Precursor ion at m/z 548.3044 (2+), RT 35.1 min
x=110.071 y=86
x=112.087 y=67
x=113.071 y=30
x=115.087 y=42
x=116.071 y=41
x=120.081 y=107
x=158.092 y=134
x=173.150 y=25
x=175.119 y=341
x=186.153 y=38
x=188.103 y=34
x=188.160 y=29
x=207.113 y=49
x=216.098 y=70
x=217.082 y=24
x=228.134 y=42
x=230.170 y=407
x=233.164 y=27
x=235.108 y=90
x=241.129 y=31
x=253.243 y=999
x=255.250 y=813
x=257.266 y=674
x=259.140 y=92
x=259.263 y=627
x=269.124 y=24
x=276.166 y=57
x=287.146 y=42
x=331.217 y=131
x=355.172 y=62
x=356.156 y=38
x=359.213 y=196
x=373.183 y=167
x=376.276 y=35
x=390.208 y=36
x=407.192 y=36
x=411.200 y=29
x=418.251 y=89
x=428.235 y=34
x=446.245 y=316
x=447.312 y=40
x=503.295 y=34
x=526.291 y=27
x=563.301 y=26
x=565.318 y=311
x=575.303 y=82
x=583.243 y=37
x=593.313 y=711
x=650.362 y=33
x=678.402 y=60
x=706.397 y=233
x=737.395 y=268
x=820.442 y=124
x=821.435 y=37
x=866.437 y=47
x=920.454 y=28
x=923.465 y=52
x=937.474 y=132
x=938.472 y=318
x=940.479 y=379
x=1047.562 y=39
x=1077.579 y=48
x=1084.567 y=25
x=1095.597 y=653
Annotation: {"175.119": "y1 +R", "276.166": "y2 +T", "390.208": "y3 +N", "503.295": "y4 +I", "650.362": "y5 +F", "737.395": "y6 +S", "359.213": "b1 +[+229.1629]-E", "446.245": "b2 +S", "593.313": "b3 +F", "706.397": "b4 +I", "820.442": "b5 +N", "158.092": "y1-NH3", "259.140": "y2-NH3", "373.183": "y3-NH3", "428.235": "b2-H2O", "575.303": "b3-H2O", "331.217": "a1", "418.251": "a2", "565.318": "a3", "678.402": "a4", "1095.597": "precursor", "112.087": "immonium R-NH3", "120.081": "immonium F", "230.170": "cleaved tag"}
Proposed peptide: [+229.1629]-ESFINTR
Probability correct: 99%
Mods: a TMT 6/10/11-plex tag on the N-terminus
Theoretical neutral mass: 1094.5923 Da
Precursor error: +1.8 ppm
Bonds covered: 6 of 6
Protein: Glutathione S-transferase dhar3 (KIW84_053562, A0A9D4WTA4)
Protein positions: 242-248
Organism: Pisum sativum
Order taken from the database: none

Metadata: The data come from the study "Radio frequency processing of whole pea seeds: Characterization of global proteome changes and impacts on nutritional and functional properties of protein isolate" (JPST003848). Taxonomy: Lathyrus oleraceus subsp. oleraceus. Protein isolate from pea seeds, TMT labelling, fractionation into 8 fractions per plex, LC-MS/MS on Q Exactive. Experimental condition: material: seed protein isolate. Protein digestion was performed with trypsin. Data were collected on Q Exactive.